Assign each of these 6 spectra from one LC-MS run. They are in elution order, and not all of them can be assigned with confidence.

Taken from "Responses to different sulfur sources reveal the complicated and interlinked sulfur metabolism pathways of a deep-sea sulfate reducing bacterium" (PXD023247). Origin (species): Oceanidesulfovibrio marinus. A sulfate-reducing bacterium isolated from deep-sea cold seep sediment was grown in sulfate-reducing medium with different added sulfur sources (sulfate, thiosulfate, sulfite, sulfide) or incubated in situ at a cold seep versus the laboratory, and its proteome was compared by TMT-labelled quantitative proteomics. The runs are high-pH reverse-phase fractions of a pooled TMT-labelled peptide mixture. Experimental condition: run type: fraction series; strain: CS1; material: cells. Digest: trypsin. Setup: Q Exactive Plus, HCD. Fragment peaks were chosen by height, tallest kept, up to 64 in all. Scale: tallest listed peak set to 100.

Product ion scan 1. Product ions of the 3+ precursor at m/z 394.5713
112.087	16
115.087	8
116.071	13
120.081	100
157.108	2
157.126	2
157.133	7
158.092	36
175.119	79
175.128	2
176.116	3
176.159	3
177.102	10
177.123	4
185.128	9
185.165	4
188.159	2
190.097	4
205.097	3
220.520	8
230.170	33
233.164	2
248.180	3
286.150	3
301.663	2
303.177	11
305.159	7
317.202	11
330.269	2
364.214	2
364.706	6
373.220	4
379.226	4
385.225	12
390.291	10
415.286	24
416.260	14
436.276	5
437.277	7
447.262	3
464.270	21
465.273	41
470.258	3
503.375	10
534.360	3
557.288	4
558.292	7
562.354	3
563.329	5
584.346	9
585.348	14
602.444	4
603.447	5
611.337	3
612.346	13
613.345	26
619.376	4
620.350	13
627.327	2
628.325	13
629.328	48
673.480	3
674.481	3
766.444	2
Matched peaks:
ion	m/z
y1 +R	175.119
y2 +Q	303.177
y3 +I	416.260
y4 +F	563.329
y5 +G	620.350
b2 +K[+229.1629]G	415.286
b3 +F	562.354
b4 +G	619.376
b5 +F	766.444
y1-18	157.108
y1-17	158.092
y2-17	286.150
a1	330.269
a3	534.360
internal GF-28	177.102
internal GF	205.097
imm. R-17	112.087
imm. F	120.081
whole tag	230.170
Assignment: K[+229.1629]GFGFIQR (prob. 85%)
Elemental formula: C53[13C]4H89N14[15N]O12; Mass error: +0.1 ppm; Bonds covered: 6 of 7; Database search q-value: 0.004; Precursor neutral mass: 1180.692 Da

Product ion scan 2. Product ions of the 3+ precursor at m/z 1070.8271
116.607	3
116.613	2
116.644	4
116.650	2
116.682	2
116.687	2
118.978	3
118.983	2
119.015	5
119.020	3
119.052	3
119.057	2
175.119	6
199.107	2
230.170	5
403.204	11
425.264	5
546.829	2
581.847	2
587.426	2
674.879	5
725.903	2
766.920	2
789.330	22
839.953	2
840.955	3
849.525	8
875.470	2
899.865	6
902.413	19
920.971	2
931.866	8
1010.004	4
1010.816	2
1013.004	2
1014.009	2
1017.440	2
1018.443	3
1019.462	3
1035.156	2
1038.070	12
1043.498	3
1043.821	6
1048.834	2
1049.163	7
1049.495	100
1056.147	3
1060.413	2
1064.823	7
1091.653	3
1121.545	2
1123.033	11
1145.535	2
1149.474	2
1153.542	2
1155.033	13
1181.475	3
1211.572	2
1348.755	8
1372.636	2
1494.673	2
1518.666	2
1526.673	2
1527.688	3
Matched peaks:
ion	m/z
y1 +R	175.119
y4 +GGN	403.204
y7 +PC[+57.0215]E	789.330
y8 +I	902.413
y15^2	931.866
y18^2 +AAD	1060.413
y20^2 +IE	1181.475
b1 +[+229.1629]-K[+229.1629]	587.426
b3 +FD	849.525
b3^2	425.264
b5 +IE	1091.653
b6^2 +A	581.847
b8 +AD	1348.755
b8^2	674.879
b11^2 +TTQ	839.953
b13^2 +C[+57.0215]W	1013.004
b15^2 +M[+15.9949]D[+21.9819]	1155.033
b16^2 +I	1211.572
b22^2	1518.666
y15-64^2	899.865
y20-64^2	1149.474
b10-18^2	766.920
p-64^3	1049.495
p-18^3	1064.823
whole tag	230.170
Assignment: [+229.1629]-K[+229.1629]FDIEAADTTQC[+57.0215]WM[+15.9949]DIPC[+57.0215]EGGNR and a sodium ion in place of a proton (+21.982 Da), position not fixed by the fragments (prob. 90%)
Precursor neutral mass: 3209.459 Da

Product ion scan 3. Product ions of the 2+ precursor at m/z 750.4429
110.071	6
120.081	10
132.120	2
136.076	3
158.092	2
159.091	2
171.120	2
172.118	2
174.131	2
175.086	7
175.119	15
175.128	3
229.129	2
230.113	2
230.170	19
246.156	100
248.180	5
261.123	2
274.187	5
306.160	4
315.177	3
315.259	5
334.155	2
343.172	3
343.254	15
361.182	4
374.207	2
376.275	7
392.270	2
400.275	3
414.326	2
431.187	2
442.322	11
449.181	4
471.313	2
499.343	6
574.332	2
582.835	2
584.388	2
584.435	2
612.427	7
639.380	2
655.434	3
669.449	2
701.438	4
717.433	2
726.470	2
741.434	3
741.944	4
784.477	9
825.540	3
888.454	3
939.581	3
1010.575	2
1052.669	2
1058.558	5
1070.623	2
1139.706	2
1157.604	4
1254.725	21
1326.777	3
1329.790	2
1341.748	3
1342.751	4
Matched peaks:
ion	m/z
y1 +R	175.119
y2 +A	246.156
y3 +N[+0.9840]	361.182
y9	888.454
y11 +GI	1058.558
b1 +[+229.1629]-L	343.254
b2 +V	442.322
b3 +G	499.343
b4 +I	612.427
b5 +G	669.449
b6 +G	726.470
b7 +V	825.540
b8 +N	939.581
b9 +L	1052.669
b10 +S	1139.706
b11 +N[+0.9840]	1254.725
y1-17	158.092
y2-17	229.129
y3-18	343.172
y4-17	431.187
a1	315.259
a2	414.326
a4	584.435
p-18^2	741.434
whole tag	230.170
Assignment: [+229.1629]-LVGIGGVNLSN[+0.9840]AR (prob. 99%)
Elemental formula: C62[13C]4H115N18[15N]O20; Mass error: +2.8 ppm; Bonds covered: 12 of 12; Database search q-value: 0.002; Precursor neutral mass: 1498.871 Da

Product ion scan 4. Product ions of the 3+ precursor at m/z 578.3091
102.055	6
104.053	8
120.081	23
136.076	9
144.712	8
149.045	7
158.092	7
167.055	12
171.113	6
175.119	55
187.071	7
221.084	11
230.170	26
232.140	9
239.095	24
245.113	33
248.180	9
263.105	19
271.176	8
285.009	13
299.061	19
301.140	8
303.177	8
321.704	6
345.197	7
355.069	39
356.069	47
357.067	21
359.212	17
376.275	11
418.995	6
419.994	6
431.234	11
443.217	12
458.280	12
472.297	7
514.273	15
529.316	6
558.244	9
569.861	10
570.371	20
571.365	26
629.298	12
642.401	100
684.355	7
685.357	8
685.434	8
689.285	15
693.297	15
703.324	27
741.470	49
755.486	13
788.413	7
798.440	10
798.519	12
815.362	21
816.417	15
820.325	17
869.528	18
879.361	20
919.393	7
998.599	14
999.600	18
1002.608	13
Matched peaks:
ion	m/z
y1 +R	175.119
y2 +G	232.140
y3 +A	303.177
y4 +Q	431.234
y6 +N[+0.9840]M[+15.9949]	693.297
y8 +GE	879.361
b1 +[+229.1629]-D	345.197
b2 +L	458.280
b3 +I	571.365
b4 +A	642.401
b5 +V	741.470
y1-17	158.092
y5-64	514.273
y6-64	629.298
y8-64	815.362
imm. E	102.055
imm. M	104.053
whole tag	230.170
Assignment: [+229.1629]-DLIAVLGEN[+0.9840]M[+15.9949]QAGR (prob. 95%)
Elemental formula: C70[13C]4H126N19[15N]O25S; Mass error: +1.5 ppm; Bonds covered: 11 of 13; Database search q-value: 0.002; Precursor neutral mass: 1731.905 Da

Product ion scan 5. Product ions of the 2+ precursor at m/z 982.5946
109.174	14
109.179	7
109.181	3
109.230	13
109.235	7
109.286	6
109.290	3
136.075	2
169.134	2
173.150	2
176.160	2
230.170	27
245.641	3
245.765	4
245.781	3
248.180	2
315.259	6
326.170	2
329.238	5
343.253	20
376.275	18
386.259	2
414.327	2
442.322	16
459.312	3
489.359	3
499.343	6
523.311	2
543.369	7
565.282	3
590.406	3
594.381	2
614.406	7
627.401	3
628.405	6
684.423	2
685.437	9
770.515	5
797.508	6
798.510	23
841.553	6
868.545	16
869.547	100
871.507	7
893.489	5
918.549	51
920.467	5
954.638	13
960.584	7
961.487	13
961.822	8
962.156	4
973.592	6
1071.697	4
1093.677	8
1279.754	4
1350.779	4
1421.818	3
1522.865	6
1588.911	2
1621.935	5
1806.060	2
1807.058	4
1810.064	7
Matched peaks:
ion	m/z
y1 +K[+229.1629]	376.275
y2 +L	489.359
y3 +T	590.406
y8	1071.697
y11 +AGE[+21.9819]	1350.779
y12 +A	1421.818
y13 +T	1522.865
y14 +V	1621.935
b1 +[+229.1629]-L	343.253
b2 +V	442.322
b3 +T	543.369
b4 +A	614.406
b5 +A	685.437
b7 +GE[+21.9819]	893.489
b14	1588.911
a1	315.259
a2	414.327
p-18^2	973.592
whole tag	230.170
Assignment: [+229.1629]-LVTAAGEPVSVVTLK[+229.1629] plus a sodium ion in place of a proton (+21.982 Da), site not determined (prob. 90%)
Precursor neutral mass: 1963.175 Da

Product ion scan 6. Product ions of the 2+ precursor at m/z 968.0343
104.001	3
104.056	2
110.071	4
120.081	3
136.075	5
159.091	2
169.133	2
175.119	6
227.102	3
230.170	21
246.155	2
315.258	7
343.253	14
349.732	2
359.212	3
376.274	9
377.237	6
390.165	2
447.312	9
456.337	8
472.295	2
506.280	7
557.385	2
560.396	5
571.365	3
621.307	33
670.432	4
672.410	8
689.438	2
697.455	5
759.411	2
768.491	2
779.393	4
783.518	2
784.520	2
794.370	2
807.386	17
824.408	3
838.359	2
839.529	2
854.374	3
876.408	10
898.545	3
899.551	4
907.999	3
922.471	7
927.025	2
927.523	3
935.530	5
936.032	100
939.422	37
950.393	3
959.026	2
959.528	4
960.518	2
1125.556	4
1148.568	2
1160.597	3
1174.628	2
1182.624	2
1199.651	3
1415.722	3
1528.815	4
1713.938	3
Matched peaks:
ion	m/z
y1 +R	175.119
y2 +A	246.155
b1 +[+229.1629]-I	343.253
b2 +L	456.337
b3 +T	557.385
b4 +D	672.410
b8	1174.628
y11-64	1199.651
y13-64	1415.722
y14-64	1528.815
a1	315.258
p-64^2	936.032
p-18^2	959.026
imm. W	159.091
whole tag	230.170
p-18^2 13C	959.528
Assignment: [+229.1629]-ILTDW[+31.9898]NGLM[+15.9949]IAALAR (prob. 35%)
Precursor neutral mass: 1934.054 Da